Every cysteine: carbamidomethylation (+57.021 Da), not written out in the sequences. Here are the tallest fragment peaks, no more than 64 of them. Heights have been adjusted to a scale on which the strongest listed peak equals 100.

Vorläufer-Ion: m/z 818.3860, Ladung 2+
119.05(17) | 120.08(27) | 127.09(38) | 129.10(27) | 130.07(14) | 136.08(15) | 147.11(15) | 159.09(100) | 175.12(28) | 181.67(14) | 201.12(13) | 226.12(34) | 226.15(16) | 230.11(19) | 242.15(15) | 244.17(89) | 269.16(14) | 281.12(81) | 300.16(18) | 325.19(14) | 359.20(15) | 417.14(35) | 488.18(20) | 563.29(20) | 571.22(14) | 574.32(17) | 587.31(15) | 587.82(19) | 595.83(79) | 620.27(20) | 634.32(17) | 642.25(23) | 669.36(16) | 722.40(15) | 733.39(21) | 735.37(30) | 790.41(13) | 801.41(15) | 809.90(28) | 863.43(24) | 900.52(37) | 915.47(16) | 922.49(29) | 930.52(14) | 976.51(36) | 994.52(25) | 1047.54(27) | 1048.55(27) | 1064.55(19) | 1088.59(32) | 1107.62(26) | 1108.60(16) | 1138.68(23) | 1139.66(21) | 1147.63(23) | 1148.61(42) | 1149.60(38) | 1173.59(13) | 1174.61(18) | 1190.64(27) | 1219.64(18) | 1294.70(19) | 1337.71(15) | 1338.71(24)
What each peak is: y1 +K (147.11), y2 +P (244.17), y3 +D (359.20), y5 +GF (563.29), y6 +A (634.32), y7 +T (735.37), y8 +Q (863.43), y9 +L (976.51), y10 +A (1047.54), y11 +T (1148.61), y12 +A (1219.64), b3 +DDW (417.14), b4 +A (488.18), y1-H2O (129.10), y2-H2O (226.15), b5-H2O (571.22), b6-H2O (642.25), int. TAG (230.11), immonium F (120.08), immonium W (159.09), y10 isotope (1048.55)
Leading candidate: DDWATALQTAGFDPK
Estimated confidence: 0.99
Other contenders: -
Chemical formula: C73H106N18O25; Error: -0.1 ppm; Matched intensity: 39%; Bonds covered: 11 of 14; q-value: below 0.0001; Measured neutral mass: 1634.757 Da

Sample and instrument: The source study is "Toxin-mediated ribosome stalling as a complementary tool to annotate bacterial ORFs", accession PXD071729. Material from Mycobacterium tuberculosis H37Rv was analysed. Enzymatic digestion was performed using trypsin. Note that the instrument was Orbitrap Eclipse.